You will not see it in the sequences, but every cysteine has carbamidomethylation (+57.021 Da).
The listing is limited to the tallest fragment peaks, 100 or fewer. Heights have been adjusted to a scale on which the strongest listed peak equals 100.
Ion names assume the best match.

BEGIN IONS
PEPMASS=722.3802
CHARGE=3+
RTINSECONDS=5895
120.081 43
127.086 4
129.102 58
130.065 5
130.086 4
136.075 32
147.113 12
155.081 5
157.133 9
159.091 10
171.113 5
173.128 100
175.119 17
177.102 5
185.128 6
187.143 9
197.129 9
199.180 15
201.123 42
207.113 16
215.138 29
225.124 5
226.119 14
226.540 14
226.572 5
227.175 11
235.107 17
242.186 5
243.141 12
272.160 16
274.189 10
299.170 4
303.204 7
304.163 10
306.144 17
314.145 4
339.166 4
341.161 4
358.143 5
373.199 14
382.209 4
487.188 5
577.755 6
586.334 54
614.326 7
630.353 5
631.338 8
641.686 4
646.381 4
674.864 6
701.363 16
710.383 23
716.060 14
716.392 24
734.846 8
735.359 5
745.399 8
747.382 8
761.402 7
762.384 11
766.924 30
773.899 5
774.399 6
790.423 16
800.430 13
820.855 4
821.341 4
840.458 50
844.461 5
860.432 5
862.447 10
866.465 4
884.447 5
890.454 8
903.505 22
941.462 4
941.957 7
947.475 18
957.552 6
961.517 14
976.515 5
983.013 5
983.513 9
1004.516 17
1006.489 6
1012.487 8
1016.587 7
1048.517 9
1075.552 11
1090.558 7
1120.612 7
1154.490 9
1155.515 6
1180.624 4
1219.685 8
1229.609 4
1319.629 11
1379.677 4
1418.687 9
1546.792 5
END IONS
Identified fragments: Imm-F 120.081; y1-H2O 129.102; y1-NH3 130.086; Imm-Y 136.075; y1 147.113; Imm-W 159.091; a2 173.128; b2 201.123; b3 272.160; y3 303.204; internal GFV 304.163; internal AYA 306.144; internal PWG 341.161; y5 586.334; y6 701.363; y14^2 773.899; y14^2+i 774.399; y7 800.430; y17^2 947.475; b9 961.517; y18^2 983.013; y18^2+i 983.513; y9 1004.516; y10 1075.552; b10 1090.558; y12 1319.629; y13 1418.687; y14 1546.792
Proposed peptides:
- SIAYAIKVDEAGFVDPWGVK [0.99]
Precursor mass error: -0.8 ppm
Share of listed intensity explained: 45%
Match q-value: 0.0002
Protein's organism: Fervidobacterium pennivorans
Order not fixed by the main ion series: S1-I2, Y4-I6, G12-F13, P16-W17, G18-V19

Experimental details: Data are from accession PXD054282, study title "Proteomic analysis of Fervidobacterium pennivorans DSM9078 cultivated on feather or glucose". The material is from Fervidobacterium pennivorans DSM 9078. Sample details: strain: DSM 9078; genome: CP003260. Protease: trypsin. Which instrument? Orbitrap Exploris 480.